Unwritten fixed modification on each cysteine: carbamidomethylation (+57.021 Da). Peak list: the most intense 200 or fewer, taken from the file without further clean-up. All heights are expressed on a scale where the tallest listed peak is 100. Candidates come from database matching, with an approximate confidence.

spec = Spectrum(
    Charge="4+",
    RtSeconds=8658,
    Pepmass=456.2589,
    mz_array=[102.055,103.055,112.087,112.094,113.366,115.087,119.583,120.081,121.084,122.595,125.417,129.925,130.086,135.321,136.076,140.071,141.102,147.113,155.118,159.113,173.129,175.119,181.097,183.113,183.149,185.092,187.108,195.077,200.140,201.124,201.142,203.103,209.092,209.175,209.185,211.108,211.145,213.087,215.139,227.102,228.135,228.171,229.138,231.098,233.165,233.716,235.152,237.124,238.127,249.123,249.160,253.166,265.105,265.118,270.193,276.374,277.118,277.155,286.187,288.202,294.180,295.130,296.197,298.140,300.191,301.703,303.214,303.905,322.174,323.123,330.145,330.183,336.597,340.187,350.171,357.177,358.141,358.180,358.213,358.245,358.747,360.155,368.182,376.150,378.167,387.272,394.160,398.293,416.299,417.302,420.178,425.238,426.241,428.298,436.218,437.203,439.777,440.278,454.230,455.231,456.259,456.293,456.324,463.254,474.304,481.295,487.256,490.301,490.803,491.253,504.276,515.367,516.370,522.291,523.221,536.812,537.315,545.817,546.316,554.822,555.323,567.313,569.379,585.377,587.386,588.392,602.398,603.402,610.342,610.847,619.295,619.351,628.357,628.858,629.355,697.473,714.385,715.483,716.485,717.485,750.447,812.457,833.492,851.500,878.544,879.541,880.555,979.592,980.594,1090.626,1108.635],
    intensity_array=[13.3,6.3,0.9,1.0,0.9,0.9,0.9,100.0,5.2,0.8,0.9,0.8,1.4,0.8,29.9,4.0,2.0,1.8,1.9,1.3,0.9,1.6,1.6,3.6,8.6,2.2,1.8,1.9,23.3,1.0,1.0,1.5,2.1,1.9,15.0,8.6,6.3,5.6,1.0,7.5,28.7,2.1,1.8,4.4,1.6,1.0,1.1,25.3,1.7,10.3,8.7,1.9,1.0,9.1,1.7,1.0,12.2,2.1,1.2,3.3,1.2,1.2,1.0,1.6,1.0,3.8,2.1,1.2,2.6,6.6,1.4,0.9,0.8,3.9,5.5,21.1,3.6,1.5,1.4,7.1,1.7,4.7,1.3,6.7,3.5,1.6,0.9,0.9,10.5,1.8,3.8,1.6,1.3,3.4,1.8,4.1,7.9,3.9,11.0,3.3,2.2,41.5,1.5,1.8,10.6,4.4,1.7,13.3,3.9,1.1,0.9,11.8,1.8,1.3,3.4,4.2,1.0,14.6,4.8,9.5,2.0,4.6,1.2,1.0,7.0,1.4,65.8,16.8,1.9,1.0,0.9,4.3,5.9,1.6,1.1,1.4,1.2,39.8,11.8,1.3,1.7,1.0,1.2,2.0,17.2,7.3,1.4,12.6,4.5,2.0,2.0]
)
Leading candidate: NLEPLFETYLSVLRK
Estimated confidence: very high
Modifications: none
Chemical formula: C85H136N20O24
Calculated mass: 1821.0036 Da
Mass error: +1.6 ppm
Matched intensity: 84%
Cleavages seen: 13 of 14
Source protein: Keratin, type II cytoskeletal 4 (KRT4, P19013)
Position in protein: 183-197
Order taken from the database: N1-L2
Matched peaks: 102.06 (Imm-E) | 112.09 (Imm-R-17) | 120.08 (Imm-F) | 121.08 (Imm-F iso1) | 130.09 (y1-17) | 136.08 (Imm-Y) | 147.11 (y1) | 159.11 (internal SV-28) | 173.13 (internal LS-28) | 183.11 (internal LS-18) | 183.15 (internal PL-28) | 187.11 (internal SV) | 200.14 (a2) | 201.12 (internal LS) | 201.14 (a2 iso1) | 203.10 (internal ET-28) | 209.09 (internal EP-18) | 211.11 (b2-17) | 211.15 (internal PL) | 213.09 (internal ET-18) | 227.10 (internal EP) | 228.14 (b2) | 229.14 (b2 iso1) | 231.10 (internal ET) | 237.12 (internal TY-28) | 238.13 (internal TY-28 iso1) | 249.12 (internal FE-28) | 249.16 (internal YL-28) | 265.12 (internal TY) | 270.19 (internal LR) | 277.12 (internal FE) | 277.16 (internal YL) | 286.19 (y2-17) | 300.19 (internal LSV) | 301.70 (y5^2+) | 303.21 (y2) | 322.17 (internal LEP-18) | 340.19 (internal LEP) | 357.18 (b3) | 358.18 (b3 iso1) | 358.21 (internal PLF) | 358.25 (y6^2+) | 358.75 (y6^2+ iso1) | 360.16 (internal FET-18) | 376.15 (internal ETY-18) | 378.17 (internal FET) | 394.16 (internal ETY) | 416.30 (y3) | 417.30 (y3 iso1) | 436.22 (b4-18) | 437.20 (b4-17) | 439.78 (y7^2+) | 440.28 (y7^2+ iso1) | 454.23 (b4) | 455.23 (b4 iso1) | 456.26 (parent^4+) | 456.29 (internal SVLR) | 463.25 (internal YLSV) | 481.30 (y8-18^2+) | 487.26 (internal EPLF) | 490.30 (y8^2+) | 490.80 (y8^2+ iso1) | 491.25 (internal LFET) | 515.37 (y4) | 516.37 (y4 iso1) | 545.82 (y9-18^2+) | 546.32 (y9-18^2+ iso1) | 554.82 (y9^2+) | 555.32 (y9^2+ iso1) | 567.31 (b5) | 585.38 (y5-17) | 602.40 (y5) | 603.40 (y5 iso1) | 619.35 (y10-18^2+) | 628.36 (y10^2+) | 628.86 (y10^2+ iso1) | 629.36 (y10^2+ iso2) | 697.47 (y6-18) | 714.39 (b6) | 715.48 (y6) | 716.49 (y6 iso1) | 717.49 (y6 iso2) | 878.54 (y7) | 879.54 (y7 iso1) | 979.59 (y8) | 980.59 (y8 iso1) | 1090.63 (y9-18) | 1108.64 (y9)

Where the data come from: The biological source of the sample is Homo sapiens. The sample: material: stimulated saliva; extract: LysC and trypsin digest; method: nano-LC C18 reversed phase, Q Exactive HF, top12 DDA HCD. Proteolysis: trypsin. Peptide fragmentation: HCD.